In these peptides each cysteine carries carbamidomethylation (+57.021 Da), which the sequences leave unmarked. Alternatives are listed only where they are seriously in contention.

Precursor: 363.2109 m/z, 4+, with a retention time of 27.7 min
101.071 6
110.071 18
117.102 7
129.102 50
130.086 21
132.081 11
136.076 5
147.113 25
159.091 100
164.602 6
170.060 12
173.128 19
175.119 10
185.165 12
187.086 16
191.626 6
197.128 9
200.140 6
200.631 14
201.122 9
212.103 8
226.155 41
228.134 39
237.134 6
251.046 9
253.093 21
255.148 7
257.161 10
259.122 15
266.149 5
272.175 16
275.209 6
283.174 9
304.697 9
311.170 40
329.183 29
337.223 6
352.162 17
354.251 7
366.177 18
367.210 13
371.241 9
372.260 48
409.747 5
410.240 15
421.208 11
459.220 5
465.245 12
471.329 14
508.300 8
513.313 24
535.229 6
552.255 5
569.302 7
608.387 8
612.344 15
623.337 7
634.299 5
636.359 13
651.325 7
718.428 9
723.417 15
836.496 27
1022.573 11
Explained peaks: 147.113 y1 +K, 275.209 y2 +K, 372.260 y3 +P, 471.329 y4 +V, 608.387 y5 +H, 304.697 y5^2, 723.417 y6 +D, 836.496 y7 +I, 1022.573 y8 +W, 228.134 b2 +VQ, 329.183 b3 +T, 129.102 y1-H2O, 130.086 y1-NH3, 354.251 y3-H2O, 409.747 y7-H2O^2, 311.170 b3-H2O, 410.240 b4-H2O, 200.140 a2, 173.128 internal-TV-CO, 197.128 internal-VP, 201.122 internal-TV, 226.155 internal-PK, 237.134 internal-HV, 253.093 internal-DH, 352.162 internal-DHV, 366.177 internal-IDH, 465.245 internal-IDHV, 552.255 internal-WIDH, 101.071 imm(Q), 110.071 imm(H), 159.091 imm(W)
Best hit: VQTVWIDHVPKK
How sure: 99%
Runners-up: none close
Modified residues: none
Calculated mass: 1448.8140 Da
Mass error: +0.4 ppm
Share of listed intensity explained: 67%
Backbone bonds with an ion: 10 of 11
Protein: Uncharacterized protein (SMACR_06085, A0A8S8ZPP3)
Location: 307-318
Precursor neutral mass: 1448.814 Da

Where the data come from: The sample comes from Sordaria macrospora. The sample: strain: R19027 (wild type); genotype: wild type; genome: PRJNA391581; material: mycelium; time: 7 days; medium: BMM liquid medium; method: trypsin digestion, pH 8. The proteins were cleaved with trypsin.